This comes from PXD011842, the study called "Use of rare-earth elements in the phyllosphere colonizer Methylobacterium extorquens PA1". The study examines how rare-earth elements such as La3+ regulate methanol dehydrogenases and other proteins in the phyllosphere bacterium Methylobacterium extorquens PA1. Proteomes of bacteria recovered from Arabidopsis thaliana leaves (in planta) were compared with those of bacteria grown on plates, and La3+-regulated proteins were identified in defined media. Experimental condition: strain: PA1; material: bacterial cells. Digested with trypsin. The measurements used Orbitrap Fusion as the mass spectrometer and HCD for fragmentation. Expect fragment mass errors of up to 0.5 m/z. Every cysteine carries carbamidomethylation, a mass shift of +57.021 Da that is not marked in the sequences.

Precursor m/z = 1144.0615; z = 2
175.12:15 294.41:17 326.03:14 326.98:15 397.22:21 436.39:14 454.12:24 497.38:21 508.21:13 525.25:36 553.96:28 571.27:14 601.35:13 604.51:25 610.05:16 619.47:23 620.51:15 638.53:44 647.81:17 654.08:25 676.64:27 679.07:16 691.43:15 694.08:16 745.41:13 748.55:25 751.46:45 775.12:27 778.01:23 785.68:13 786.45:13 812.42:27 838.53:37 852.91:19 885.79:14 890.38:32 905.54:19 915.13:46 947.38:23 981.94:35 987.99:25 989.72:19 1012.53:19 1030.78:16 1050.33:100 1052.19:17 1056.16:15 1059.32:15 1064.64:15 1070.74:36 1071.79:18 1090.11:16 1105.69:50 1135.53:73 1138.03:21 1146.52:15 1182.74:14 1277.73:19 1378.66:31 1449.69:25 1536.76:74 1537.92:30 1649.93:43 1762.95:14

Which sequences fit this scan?
MGHAGAIISATGDSAAEKAEIMR (almost certain)

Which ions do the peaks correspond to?
1050.33 [y21++] | 1536.76 [y15+] | 1135.53 [precursor-H2O++] | 1105.69 [y10+] | 751.46 [b8+] | 638.53 [b7+] | 1649.93 [y16+] | 838.53 [b9+] | 525.25 [b6+] | 981.94 [y20++] | 1378.66 [y13+] | 1537.92 [y15+ M+1] | 1449.69 [y14+] | 454.12 [b5+] | 619.47 [y5+] | 947.38 [y8+] | 497.38 [a6+] | 397.22 [b4+] | 1277.73 [y12+] | 175.12 [y1+] | 1182.74 [b13+] | 436.39 [b5-H2O+] | 326.03 [b3+] | 1762.95 [y17+] | 601.35 [y5-H2O+]

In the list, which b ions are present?
b3, b4, b5, b6, b7, b8, b9 and b13.

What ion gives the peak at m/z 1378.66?
That peak, m/z 1378.66, is y13+: the last 13 residues (TGDSAAEKAEIMR), charge 1+.

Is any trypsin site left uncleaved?
1, on the C-terminal side of K18.